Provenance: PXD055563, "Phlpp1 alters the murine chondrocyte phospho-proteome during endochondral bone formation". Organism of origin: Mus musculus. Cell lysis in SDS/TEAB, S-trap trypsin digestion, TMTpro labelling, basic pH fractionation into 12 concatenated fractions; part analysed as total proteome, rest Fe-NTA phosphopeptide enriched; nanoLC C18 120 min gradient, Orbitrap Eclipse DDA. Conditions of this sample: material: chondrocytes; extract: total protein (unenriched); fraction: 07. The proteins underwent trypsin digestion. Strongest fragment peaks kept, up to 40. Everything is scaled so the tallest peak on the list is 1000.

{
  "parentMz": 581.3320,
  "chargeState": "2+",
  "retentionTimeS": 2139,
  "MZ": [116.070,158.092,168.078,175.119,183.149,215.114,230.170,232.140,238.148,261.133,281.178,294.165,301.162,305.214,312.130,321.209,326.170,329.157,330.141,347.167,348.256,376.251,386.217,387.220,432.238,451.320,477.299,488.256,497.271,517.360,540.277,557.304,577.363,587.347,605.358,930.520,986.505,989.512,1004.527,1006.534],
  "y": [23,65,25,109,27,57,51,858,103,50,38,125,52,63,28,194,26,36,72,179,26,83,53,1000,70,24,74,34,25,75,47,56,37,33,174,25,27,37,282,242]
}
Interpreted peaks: 175.119 [y1], 232.140 [y2], 347.167 [y3], 557.304 [y5], 376.251 [b1], 477.299 [b2], 605.358 [b3], 930.520 [b6], 158.092 [y1-NH3], 215.114 [y2-NH3], 329.157 [y3-H2O], 330.141 [y3-NH3], 540.277 [y5-NH3], 587.347 [b3-H2O], 348.256 [a1], 577.363 [a3], 326.170 [internal PLN(deam)], 305.214 [whole tag]
Likeliest peptide: (tmtpro)-ATQPLN(deam)GR
ID confidence: very high
Intensity explained: 44%
Bonds covered: 6 of 7
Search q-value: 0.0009
Measured neutral mass: 1160.649 Da